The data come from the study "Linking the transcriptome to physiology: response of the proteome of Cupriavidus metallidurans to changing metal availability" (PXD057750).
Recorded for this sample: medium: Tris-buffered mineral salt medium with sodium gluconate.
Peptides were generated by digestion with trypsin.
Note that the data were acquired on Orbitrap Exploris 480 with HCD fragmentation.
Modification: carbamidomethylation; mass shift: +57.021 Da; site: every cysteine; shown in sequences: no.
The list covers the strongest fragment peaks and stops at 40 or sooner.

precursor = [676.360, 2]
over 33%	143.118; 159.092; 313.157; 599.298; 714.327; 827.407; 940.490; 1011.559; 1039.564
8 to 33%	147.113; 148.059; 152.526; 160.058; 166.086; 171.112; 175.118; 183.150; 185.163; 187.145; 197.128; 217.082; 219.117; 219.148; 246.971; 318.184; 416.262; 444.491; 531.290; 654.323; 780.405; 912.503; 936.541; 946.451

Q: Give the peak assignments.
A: [(166.09, "y1 +F"), (313.16, "y2 +F"), (599.30, "b5"), (714.33, "b6 +D"), (827.41, "b7 +I"), (940.49, "b8 +L"), (1039.56, "b9 +V"), (912.50, "a8")]

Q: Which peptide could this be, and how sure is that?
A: RMPVDDILVFF
Confidence: firm

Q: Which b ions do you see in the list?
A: b5, b6, b7, b8 and b9.

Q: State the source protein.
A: Ferredoxin--NADP reductase 2 (Rmet_2452, Q1LKJ7), residues 259 to 269.

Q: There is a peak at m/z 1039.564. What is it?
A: m/z 1039.564 = b9; the first 9 residues (RMPVDDILV), charge 1+.